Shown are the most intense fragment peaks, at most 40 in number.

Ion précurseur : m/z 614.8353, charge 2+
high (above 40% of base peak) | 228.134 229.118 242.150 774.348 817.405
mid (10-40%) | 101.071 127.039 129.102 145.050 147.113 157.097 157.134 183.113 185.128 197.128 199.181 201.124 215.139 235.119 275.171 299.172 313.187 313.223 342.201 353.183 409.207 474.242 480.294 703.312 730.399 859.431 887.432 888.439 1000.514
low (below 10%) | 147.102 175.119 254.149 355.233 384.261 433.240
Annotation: y1 (147.113), y3 (275.171), y5 (433.240), y9 (817.405), y9(2+) (409.207), y10 (888.439), b2 (157.097), b3 (228.134), y2-NH3 (201.124), a2 (129.102), int GAL (242.150), int GALA (313.187)
Best match: VGALAPSEASAGAK, probability 0.90
Modified residues: none; Calculated monoisotopic mass: 1227.6459 Da; Precursor mass error: +8.2 ppm; Explained intensity: 42%; Protein match: Ion transport domain-containing protein (CHLRE_09g390578v5, A0A2K3DE40); Residues: 1162-1175; Protein's organism: Chlamydomonas reinhardtii; Neutral mass: 1227.656 Da; Stretches of unproven order: V1-G2, P6-A9, S10-A11, G12-A13

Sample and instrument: In terms of species, the sample is from Chlamydomonas reinhardtii. Recorded for this sample: strain: 21gr (CC-1690, mt+); genotype: wild type; material: cilia. Peptides were produced with trypsin as the protease. Measured on Q Exactive HF (HCD).